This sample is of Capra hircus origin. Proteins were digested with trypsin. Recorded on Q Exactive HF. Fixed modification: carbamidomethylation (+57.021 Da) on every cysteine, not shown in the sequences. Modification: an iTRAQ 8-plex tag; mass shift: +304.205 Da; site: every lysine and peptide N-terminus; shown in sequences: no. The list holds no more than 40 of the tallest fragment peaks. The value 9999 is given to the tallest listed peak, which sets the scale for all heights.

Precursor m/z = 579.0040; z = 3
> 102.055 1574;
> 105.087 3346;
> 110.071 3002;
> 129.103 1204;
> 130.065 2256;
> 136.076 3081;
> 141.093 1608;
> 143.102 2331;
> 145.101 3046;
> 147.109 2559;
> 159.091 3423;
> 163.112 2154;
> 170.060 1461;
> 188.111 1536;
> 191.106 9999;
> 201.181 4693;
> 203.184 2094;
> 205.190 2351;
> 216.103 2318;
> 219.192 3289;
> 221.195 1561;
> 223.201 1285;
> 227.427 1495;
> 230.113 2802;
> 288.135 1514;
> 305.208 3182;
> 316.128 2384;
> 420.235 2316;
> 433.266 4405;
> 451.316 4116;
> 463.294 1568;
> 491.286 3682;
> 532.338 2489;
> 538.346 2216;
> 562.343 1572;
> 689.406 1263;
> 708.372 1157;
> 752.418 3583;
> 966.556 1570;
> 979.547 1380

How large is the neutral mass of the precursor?
1733.990 Da, which is the difference m/z − 1.00728 multiplied by 3.

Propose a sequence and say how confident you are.
QVYGLNFASK
Conf.: confident

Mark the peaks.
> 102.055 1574 unknown;
> 105.087 3346 unknown;
> 110.071 3002 unknown;
> 129.103 1204 unknown;
> 130.065 2256 unknown;
> 136.076 3081 immonium Y;
> 141.093 1608 unknown;
> 143.102 2331 unknown;
> 145.101 3046 unknown;
> 147.109 2559 unknown;
> 159.091 3423 unknown;
> 163.112 2154 unknown;
> 170.060 1461 unknown;
> 188.111 1536 unknown;
> 191.106 9999 unknown;
> 201.181 4693 unknown;
> 203.184 2094 unknown;
> 205.190 2351 unknown;
> 216.103 2318 unknown;
> 219.192 3289 unknown;
> 221.195 1561 unknown;
> 223.201 1285 unknown;
> 227.427 1495 unknown;
> 230.113 2802 unknown;
> 288.135 1514 unknown;
> 305.208 3182 tag ion;
> 316.128 2384 unknown;
> 420.235 2316 unknown;
> 433.266 4405 b_1;
> 451.316 4116 y_1;
> 463.294 1568 unknown;
> 491.286 3682 unknown;
> 532.338 2489 b_2;
> 538.346 2216 y_2;
> 562.343 1572 unknown;
> 689.406 1263 unknown;
> 708.372 1157 unknown;
> 752.418 3583 b_4;
> 966.556 1570 y_6-NH3;
> 979.547 1380 b_6

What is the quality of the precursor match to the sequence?
We calculate m/z 579.0048, so the error is -1.4 ppm.